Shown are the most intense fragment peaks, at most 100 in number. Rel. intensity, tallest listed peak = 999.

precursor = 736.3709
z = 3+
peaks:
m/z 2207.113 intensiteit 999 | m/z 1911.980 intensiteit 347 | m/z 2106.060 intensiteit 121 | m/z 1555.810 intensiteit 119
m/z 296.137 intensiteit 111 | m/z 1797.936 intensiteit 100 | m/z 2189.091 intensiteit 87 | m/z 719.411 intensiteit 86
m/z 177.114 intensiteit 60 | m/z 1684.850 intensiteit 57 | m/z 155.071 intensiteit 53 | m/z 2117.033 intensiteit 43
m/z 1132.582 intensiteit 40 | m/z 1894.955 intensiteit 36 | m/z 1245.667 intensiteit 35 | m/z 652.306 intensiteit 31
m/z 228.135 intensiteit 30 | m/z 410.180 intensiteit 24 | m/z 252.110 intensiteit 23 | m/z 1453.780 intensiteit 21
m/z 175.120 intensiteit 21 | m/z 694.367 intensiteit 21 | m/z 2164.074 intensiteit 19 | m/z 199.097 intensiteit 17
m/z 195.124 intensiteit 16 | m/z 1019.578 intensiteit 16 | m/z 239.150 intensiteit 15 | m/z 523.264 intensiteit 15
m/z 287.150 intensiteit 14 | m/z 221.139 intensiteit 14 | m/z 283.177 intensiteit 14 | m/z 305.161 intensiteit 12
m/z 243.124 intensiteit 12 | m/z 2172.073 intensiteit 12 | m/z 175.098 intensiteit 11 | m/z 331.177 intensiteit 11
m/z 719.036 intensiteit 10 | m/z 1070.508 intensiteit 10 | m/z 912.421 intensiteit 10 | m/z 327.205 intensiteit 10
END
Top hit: TH(cam)NLEPYFESFINNLRR (0.50); alternatively (cam)-THNLEPYFESFINNLRR (0.40)
Localization is not certain.
Taxon: Homo sapiens
Fragment annotation (top candidate): [(175.120, "y1"), (296.137, "b2"), (410.180, "b3"), (523.264, "b4"), (652.306, "b5"), (912.421, "b7"), (1019.578, "y8"), (1555.810, "y12"), (1684.850, "y13"), (1797.936, "y14"), (1894.955, "y15-NH3"), (1911.980, "y15"), (2106.060, "y16"), (2207.113, "prec")]

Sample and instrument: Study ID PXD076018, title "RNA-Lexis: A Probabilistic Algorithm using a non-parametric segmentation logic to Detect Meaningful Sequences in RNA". This one is from Homo sapiens. Protease used: trypsin. Spectra were acquired on Orbitrap Exploris 480. Fragments with a clear isotope pattern were recalculated as singly charged ions.